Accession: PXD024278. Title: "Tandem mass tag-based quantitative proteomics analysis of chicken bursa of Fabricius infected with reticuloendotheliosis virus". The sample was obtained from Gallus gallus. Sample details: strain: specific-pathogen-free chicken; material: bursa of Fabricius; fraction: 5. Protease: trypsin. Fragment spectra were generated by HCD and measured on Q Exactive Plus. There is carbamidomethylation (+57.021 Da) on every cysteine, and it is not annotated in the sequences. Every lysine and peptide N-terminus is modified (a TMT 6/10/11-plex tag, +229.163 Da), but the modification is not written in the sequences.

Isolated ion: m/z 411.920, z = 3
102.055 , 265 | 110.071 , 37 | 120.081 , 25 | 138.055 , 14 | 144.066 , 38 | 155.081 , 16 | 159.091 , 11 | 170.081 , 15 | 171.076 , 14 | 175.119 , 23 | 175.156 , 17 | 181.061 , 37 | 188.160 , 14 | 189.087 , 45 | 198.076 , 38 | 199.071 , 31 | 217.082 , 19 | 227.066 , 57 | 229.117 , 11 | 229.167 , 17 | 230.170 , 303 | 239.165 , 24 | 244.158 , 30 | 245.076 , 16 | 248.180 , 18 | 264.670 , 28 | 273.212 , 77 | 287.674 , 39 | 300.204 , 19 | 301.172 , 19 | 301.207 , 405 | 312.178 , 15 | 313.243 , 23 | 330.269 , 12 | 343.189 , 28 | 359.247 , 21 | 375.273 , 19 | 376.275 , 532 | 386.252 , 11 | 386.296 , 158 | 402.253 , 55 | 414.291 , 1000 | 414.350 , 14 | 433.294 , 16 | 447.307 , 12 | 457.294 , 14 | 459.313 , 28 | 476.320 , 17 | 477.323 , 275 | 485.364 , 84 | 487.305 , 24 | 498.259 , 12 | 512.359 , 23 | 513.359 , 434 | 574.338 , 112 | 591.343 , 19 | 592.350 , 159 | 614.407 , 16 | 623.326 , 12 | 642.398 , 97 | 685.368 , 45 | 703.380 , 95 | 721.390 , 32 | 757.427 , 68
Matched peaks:
102.055	imm E
189.087	internal DT-CO
199.071	internal DT-H2O
217.082	internal DT
227.066	internal ED-H2O
229.117	internal VE
230.170	tag ion
239.165	y2++
245.076	internal ED
273.212	a1
287.674	y3-H2O++
301.207	b1
359.247	y1-NH3
376.275	y1
386.296	a2
414.291	b2
459.313	y2-H2O
477.323	y2
485.364	a3
513.359	b3
574.338	y3-H2O
592.350	y3
614.407	a4
642.398	b4
703.380	y4-H2O
721.390	y4
757.427	b5
Likeliest peptide: ALVEDTK
Estimated probability: 99%
Not ruled out: -
PTMs: only the fixed ones
Formula: C49[13C]8H98N10[15N]2O17
Backbone bonds with an ion: 6 of 6
Order not shown by the fragments: none